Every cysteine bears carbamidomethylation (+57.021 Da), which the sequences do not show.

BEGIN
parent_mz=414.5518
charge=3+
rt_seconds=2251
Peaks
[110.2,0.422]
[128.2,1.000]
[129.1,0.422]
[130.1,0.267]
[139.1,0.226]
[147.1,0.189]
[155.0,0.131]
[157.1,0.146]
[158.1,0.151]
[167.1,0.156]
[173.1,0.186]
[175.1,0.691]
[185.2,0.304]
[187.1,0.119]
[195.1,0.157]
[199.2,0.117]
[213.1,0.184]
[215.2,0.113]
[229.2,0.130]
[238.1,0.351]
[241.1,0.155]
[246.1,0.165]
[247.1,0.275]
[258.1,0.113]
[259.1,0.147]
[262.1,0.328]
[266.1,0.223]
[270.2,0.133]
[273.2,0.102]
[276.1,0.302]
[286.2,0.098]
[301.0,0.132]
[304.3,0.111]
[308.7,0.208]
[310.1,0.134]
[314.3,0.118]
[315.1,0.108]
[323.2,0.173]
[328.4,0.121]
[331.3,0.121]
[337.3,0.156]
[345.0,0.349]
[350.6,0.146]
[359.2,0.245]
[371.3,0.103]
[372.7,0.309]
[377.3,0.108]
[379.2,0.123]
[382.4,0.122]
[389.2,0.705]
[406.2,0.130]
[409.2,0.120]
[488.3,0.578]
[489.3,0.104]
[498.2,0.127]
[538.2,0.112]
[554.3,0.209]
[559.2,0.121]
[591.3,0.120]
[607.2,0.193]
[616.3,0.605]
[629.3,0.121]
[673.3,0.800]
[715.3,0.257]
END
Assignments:
mz,ion
175.1,y1
276.1,y2
389.2,y3
488.3,y4
266.1,b3
379.2,b4
247.1,b5++
607.2,b6
304.3,b6++
157.1,y1-H2O
158.1,y1-NH3
258.1,y2-H2O
259.1,y2-NH3
371.3,y3-H2O
238.1,a3
110.2,imm. H
489.3,y4 iso1
Possible sequences:
1. GAHLNNM[+15.9949]VLTR (very high)
Intensity explained: 32%; Bond coverage: 8 of 10; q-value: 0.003; Protein: Uncharacterized protein (SPN3US_0103, G5DEJ6); Location: 80-90

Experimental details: The sample originates from Salmonella phage SPN3US. Recorded for this sample: material: cells; medium: M9CA medium with glucose. Cleaved with trypsin. The experiment used Orbitrap Fusion Lumos as its mass spectrometer. MS2 resolution: low (0.5 m/z tolerance).